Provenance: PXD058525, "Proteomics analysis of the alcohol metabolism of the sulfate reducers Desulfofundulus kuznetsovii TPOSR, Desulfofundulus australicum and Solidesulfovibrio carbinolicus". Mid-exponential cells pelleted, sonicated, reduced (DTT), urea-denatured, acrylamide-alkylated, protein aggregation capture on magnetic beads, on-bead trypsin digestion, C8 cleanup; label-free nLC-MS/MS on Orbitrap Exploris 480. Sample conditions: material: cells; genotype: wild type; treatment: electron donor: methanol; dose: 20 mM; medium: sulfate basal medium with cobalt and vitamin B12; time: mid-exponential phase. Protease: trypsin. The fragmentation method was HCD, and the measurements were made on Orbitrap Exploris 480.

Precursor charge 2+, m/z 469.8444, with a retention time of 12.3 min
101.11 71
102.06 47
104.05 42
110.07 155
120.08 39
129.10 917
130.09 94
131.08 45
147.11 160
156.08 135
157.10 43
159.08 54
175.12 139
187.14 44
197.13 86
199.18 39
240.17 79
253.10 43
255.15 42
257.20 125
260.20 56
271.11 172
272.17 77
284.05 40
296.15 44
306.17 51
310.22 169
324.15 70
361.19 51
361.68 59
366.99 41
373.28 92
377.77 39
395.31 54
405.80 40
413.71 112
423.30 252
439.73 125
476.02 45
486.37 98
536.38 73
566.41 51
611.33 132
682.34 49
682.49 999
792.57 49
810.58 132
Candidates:
- KKPVIILK (0.99)
Mods: none
Elemental formula: C46H87N11O9
Calculated mass: 937.6688 Da
Intensity explained: 61%
Observed mass: 937.674 Da
Order not shown by the fragments: P3-V4
Fragment ions: 147.11 = y1, 260.20 = y2, 373.28 = y3, 486.37 = y4, 682.49 = y6, 810.58 = y7, 405.80 = y7²⁺, 257.20 = b2, 792.57 = b7, 129.10 = y1-H2O, 130.09 = y1-NH3, 240.17 = b2-NH3, 101.11 = a1, 310.22 = int. PVI, 423.30 = int. PVII, 536.38 = int. PVIIL